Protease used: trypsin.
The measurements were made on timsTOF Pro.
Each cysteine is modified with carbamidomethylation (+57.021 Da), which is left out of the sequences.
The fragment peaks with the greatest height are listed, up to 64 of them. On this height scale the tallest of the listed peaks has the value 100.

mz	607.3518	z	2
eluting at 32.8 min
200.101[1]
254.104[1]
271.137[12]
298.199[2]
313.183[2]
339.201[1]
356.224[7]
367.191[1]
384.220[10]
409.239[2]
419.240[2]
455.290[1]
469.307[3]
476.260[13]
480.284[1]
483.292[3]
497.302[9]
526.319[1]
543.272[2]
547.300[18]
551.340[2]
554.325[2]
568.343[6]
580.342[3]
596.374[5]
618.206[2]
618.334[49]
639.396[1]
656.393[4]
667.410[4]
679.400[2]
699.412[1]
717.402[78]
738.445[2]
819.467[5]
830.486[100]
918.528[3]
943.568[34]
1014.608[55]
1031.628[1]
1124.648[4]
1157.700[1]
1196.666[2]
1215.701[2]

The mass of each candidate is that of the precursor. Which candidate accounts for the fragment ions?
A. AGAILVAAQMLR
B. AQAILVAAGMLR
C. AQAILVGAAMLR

B, i.e. AQAILVAAGMLR.

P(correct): 99%
Peak labels: 200.101: b2 | 271.137: b3 | 313.183: int QAI | 356.224: a4 | 367.191: b4-NH3 | 384.220: b4 | 419.240: y3 | 469.307: a5 | 476.260: y4 | 480.284: b5-NH3 | 497.302: b5 | 547.300: y5 | 596.374: b6 | 618.334: y6 | 667.410: b7 | 717.402: y7 | 738.445: b8 | 830.486: y8 | 943.568: y9 | 1014.608: y10